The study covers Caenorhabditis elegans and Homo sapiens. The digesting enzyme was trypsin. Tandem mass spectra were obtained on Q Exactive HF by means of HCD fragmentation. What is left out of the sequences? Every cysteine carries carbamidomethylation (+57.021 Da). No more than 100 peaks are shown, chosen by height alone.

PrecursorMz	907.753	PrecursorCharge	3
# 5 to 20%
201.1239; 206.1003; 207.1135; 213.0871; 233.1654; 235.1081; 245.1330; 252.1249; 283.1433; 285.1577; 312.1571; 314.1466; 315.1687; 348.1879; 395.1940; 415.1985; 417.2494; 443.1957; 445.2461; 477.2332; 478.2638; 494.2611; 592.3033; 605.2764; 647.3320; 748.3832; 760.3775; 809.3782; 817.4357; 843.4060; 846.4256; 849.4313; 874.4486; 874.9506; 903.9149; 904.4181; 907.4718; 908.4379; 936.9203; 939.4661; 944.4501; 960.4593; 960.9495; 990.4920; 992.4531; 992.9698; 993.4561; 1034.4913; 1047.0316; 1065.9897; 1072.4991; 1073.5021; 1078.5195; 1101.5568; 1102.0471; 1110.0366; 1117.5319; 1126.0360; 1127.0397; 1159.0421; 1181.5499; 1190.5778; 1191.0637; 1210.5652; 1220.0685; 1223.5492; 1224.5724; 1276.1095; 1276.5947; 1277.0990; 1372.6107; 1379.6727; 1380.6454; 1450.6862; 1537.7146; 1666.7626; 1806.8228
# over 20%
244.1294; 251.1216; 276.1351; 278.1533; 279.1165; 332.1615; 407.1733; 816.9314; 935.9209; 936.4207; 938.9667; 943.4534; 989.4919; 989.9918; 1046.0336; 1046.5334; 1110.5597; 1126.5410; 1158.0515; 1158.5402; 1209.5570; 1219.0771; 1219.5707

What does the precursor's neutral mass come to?
The m/z less the proton mass (1.00728), all multiplied by 3, is 2720.237 Da.

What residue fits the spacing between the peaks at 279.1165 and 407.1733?
Between the peaks lies a gap of 128.0568, matching glutamine (Q), for which the residue mass is 128.0586.

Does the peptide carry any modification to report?
Yes. Modification entry: oxidation on M9.

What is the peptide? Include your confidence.
MFQPSFLGM(ox)ESAGIHETSYNSIMK
Estimated confidence: 99%

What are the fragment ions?
a2: 251.1216
a2 isotope: 252.1249
y2: 278.1533
b2: 279.1165
internal-PSF-H2O: 314.1466
internal-PSF: 332.1615
internal-SFL: 348.1879
b3: 407.1733
internal-PSFL: 445.2461
y4: 478.2638
y5: 592.3033
y10++: 605.2764
y14-H2O++: 760.3775
y17-CH4SO++: 903.9149
y17-CH4SO++ isotope: 904.4181
y17++: 935.9209
y17++ isotope: 936.4207
y17++ 2nd isotope: 936.9203
y8: 943.4534
y8 isotope: 944.4501
y18-CH4SO++: 960.4593
y18++: 992.4531
y19++: 1065.9897
y9: 1072.4991
y9 isotope: 1073.5021
y21-CH4SO++: 1126.0360
y21-CH4SO++ isotope: 1126.5410
y21-CH4SO++ 2nd isotope: 1127.0397
y21++: 1158.0515
y10: 1209.5570
y10 isotope: 1210.5652
y12: 1379.6727
y13: 1450.6862
y14: 1537.7146
y15: 1666.7626
y17-CH4SO: 1806.8228

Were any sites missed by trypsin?
Zero missed sites.

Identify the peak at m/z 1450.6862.
m/z 1450.6862 is due to y13, that is, the last 13 residues (AGIHETSYNSIMK), charge 1+.